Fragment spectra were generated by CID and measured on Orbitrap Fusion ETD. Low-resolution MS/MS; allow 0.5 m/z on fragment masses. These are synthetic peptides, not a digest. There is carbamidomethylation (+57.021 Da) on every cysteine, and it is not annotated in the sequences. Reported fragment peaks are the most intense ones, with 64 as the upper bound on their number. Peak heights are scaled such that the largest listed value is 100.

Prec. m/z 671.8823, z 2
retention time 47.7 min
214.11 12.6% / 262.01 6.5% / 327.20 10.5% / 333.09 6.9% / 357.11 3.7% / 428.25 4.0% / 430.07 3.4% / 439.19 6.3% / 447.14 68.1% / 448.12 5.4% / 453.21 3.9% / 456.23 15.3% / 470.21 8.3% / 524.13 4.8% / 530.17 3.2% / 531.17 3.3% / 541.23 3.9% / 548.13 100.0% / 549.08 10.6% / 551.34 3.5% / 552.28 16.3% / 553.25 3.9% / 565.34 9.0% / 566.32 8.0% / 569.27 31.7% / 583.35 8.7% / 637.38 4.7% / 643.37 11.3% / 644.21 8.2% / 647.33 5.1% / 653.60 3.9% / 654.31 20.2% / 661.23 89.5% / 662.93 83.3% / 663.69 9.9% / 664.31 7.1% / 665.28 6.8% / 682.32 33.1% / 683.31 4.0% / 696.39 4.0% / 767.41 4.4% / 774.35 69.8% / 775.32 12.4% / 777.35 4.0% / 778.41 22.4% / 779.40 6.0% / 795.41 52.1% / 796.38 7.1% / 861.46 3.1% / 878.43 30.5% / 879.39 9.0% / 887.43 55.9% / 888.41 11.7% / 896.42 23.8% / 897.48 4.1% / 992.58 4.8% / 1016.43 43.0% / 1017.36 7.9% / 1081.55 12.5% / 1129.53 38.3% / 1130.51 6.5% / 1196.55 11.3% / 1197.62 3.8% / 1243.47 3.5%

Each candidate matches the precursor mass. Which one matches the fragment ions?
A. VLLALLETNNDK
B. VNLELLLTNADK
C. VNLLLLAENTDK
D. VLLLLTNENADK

B

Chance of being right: 0.99
Assignments: {"262.01": "y2", "333.09": "y3", "447.14": "y4", "548.13": "y5", "661.23": "y6", "774.35": "y7", "887.43": "y8", "1016.43": "y9", "1129.53": "y10", "565.34": "y10++", "1243.47": "y11", "214.11": "b2", "327.20": "b3", "456.23": "b4", "569.27": "b5", "682.32": "b6", "795.41": "b7", "896.42": "b8", "1081.55": "b10", "1196.55": "b11", "430.07": "y4-NH3", "530.17": "y5-H2O", "531.17": "y5-NH3", "439.19": "b4-NH3", "551.34": "b5-H2O", "552.28": "b5-NH3", "664.31": "b6-H2O", "777.35": "b7-H2O", "778.41": "b7-NH3", "878.43": "b8-H2O", "992.58": "b9-H2O", "428.25": "a4", "541.23": "a5", "654.31": "a6", "767.41": "a7", "662.93": "precursor-H2O++", "448.12": "y4 isotope", "549.08": "y5 isotope", "553.25": "b5-NH3 isotope", "683.31": "b6 isotope", "775.32": "y7 isotope", "779.40": "b7-NH3 isotope", "796.38": "b7 isotope", "888.41": "y8 isotope", "897.48": "b8 isotope", "1017.36": "y9 isotope", "1130.51": "y10 isotope", "1197.62": "b11 isotope"}